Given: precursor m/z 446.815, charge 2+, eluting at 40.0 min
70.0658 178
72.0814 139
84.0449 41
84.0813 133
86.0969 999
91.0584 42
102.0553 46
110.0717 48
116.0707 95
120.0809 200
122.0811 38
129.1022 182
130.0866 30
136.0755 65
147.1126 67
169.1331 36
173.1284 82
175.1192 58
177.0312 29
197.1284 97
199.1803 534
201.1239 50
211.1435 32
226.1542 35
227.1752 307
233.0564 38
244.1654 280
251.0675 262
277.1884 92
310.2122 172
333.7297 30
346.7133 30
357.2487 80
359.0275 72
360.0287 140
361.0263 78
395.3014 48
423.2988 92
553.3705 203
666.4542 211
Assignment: LILPVLPK (prob. 99%)
PTMs: none
Chemical formula: C45H81N9O9
Calculated mass: 891.6157 Da
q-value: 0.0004
Fragment assignments: 147.1126 y1 | 244.1654 y2 | 357.2487 y3 | 553.3705 y5 | 277.1884 y5^2+ | 666.4542 y6 | 333.7297 y6^2+ | 227.1752 b2 | 129.1022 y1-18 | 130.0866 y1-17 | 226.1542 y2-18 | 199.1803 a2 | 169.1331 int. PV-28 | 197.1284 int. PV | 211.1435 int. LP | 310.2122 int. LPV | 423.2988 int. ILPV | 70.0658 imm. P | 72.0814 imm. V | 84.0813 imm. K-17 | 86.0969 imm. L/I

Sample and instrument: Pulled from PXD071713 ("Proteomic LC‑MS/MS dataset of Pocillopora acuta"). The sample was prepared from Pocillopora acuta. The sample: material: whole larvae (pool of 10); time: planula larva. The peptides come from proteins digested with trypsin. Recorded with HCD fragmentation (instrument: Q Exactive HF).